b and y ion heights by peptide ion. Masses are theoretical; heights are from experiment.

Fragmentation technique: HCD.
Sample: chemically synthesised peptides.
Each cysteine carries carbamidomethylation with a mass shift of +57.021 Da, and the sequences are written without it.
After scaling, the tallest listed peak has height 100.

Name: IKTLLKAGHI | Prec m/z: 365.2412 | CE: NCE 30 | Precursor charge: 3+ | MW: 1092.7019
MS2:
1) 397.219:100 <y4>
2) 525.314:100 <y5>
3) 638.398:85 <y6>
4) 490.816:65 <y9^2+>
5) 269.161:54 <y2>
6) 426.769:44 <y8^2+>
7) 132.102:42 <y1>
8) 852.530:41 <y8>
9) 242.186:39 <b2>
10) 751.482:35 <y7>
11) 326.182:34 <y3>
12) 456.318:21 <b4>
13) 319.703:19 <y6^2+>
14) 343.234:19 <b3>
15) 481.811:16 <b9^2+>
16) 263.161:8 <y5^2+>
17) 376.245:8 <y7^2+>
//

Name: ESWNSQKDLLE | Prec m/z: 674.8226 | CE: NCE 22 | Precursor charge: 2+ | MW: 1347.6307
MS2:
1) 1088.501:100 <b9>
2) 261.145:88 <y2>
3) 601.296:78 <b10^2+>
4) 148.060:66 <y1>
5) 544.754:62 <b9^2+>
6) 1201.585:33 <b10>
7) 566.785:30 <y9^2+>
8) 832.441:27 <y7>
9) 946.484:26 <y8>
10) 975.417:17 <b8>
11) 488.212:16 <b8^2+>
12) 617.350:16 <y5>
13) 745.409:13 <y6>
14) 517.204:10 <b4>
15) 732.295:9 <b6>
16) 604.236:7 <b5>
17) 403.161:6 <b3>
18) 1132.563:6 <y9>
19) 217.082:5 <b2>
20) 374.229:4 <y3>
21) 610.301:4 <y10^2+>
22) 860.390:4 <b7>
//

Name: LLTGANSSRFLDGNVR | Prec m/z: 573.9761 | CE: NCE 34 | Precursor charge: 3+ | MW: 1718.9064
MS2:
1) 747.376:100 <y14^2+>
2) 696.853:29 <y13^2+>
3) 445.252:27 <y4>
4) 803.918:13 <y15^2+>
5) 227.175:12 <b2>
6) 632.823:8 <y11^2+>
7) 175.119:7 <y1>
8) 668.342:7 <y12^2+>
9) 560.279:4 <y5>
10) 575.802:4 <y10^2+>
11) 820.431:4 <y7>
12) 532.286:2 <y9^2+>
13) 673.363:2 <y6>
14) 328.223:1 <b3>
//

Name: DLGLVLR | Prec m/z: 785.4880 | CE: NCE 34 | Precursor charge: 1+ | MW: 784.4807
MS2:
1) 670.461:100 <y6>
2) 175.119:72 <y1>
3) 286.140:47 <b3>
4) 399.224:44 <b4>
5) 498.292:19 <b5>
6) 288.203:9 <y2>
7) 229.118:7 <b2>
8) 557.377:5 <y5>
9) 387.271:4 <y3>
10) 611.376:4 <b6>
11) 500.355:2 <y4>
//

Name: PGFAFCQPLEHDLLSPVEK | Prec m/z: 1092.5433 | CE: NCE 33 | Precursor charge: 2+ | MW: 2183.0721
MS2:
1) 472.277:100 <y4>
2) 1376.742:64 <y12>
3) 559.309:59 <y5>
4) 373.187:51 <b4>
5) 302.150:45 <b3>
6) 700.309:32 <b12^2+>
7) 808.345:29 <b7>
8) 276.155:28 <y2>
9) 520.255:28 <b5>
10) 1037.563:25 <y9>
11) 785.477:20 <y7>
12) 155.081:19 <b2>
13) 756.851:16 <b13^2+>
14) 672.393:13 <y6>
15) 680.286:13 <b6>
16) 1625.778:13 <b14>
17) 856.909:12 <b15^2+>
18) 900.504:12 <y8>
19) 1399.610:12 <b12>
20) 1512.694:12 <b13>
21) 906.453:10 <y15^2+>
22) 1166.605:9 <y10>
23) 1019.491:6 <b18^2+>
24) 1044.017:6 <y18^2+>
25) 1147.524:6 <b10>
26) 1279.689:6 <y11>
27) 1015.506:4 <y17^2+>
28) 1018.482:4 <b9>
29) 1284.583:4 <b11>
30) 1664.831:4 <y14>
31) 1712.810:4 <b15>
32) 147.113:3 <y1>
33) 832.919:3 <y14^2+>
//

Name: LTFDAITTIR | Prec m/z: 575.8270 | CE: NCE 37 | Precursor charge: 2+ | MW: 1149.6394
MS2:
1) 674.420:100 <y6>
2) 789.446:84 <y7>
3) 936.515:83 <y8>
4) 490.298:61 <y4>
5) 603.382:45 <y5>
6) 215.139:39 <b2>
7) 175.119:30 <y1>
8) 1037.563:24 <y9>
9) 389.251:13 <y3>
10) 288.203:7 <y2>
11) 477.234:3 <b4>
12) 548.271:3 <b5>
//

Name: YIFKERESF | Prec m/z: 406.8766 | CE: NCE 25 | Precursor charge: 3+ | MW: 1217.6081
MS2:
1) 471.738:100 <y7^2+>
2) 528.280:54 <y8^2+>
3) 667.305:21 <y5>
4) 398.203:20 <y6^2+>
5) 795.400:17 <y6>
6) 166.086:7 <y1>
7) 277.155:5 <b2>
8) 527.272:4 <b8^2+>
9) 942.468:4 <y7>
10) 538.262:3 <y4>
11) 253.118:2 <y2>
12) 483.756:1 <b7^2+>
//

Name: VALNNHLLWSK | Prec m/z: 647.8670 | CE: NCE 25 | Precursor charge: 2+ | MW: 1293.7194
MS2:
1) 562.814:100 <y9^2+>
2) 598.333:67 <y10^2+>
3) 234.145:49 <y2>
4) 420.224:44 <y3>
5) 875.510:33 <b8>
6) 1011.537:31 <y8>
7) 171.113:27 <b2>
8) 533.308:23 <y4>
9) 506.272:22 <y8^2+>
10) 762.426:20 <b7>
11) 1061.589:19 <b9>
12) 1124.621:18 <y9>
13) 147.113:16 <y1>
14) 646.392:16 <y5>
15) 783.451:16 <y6>
16) 897.494:15 <y7>
17) 649.342:11 <b6>
18) 284.197:10 <b3>
19) 1148.621:7 <b10>
20) 398.240:5 <b4>
21) 512.283:4 <b5>
22) 1195.658:3 <y10>
23) 449.251:2 <y7^2+>
24) 531.298:2 <b9^2+>
25) 574.814:2 <b10^2+>
//

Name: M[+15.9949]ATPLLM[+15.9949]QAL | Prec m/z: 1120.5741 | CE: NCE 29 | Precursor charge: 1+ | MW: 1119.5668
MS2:
1) 801.454:100 <y7>
2) 478.233:28 <y4>
3) 219.080:26 <b2>
4) 643.348:25 <b6>
5) 320.127:23 <b3>
6) 530.264:22 <b5>
7) 591.317:15 <y5>
8) 790.384:15 <b7>
9) 902.502:12 <y8>
10) 331.198:10 <y3>
11) 989.479:10 <b9>
12) 918.442:8 <b8>
13) 417.180:2 <b4>
14) 132.102:1 <y1>
15) 704.401:1 <y6>
//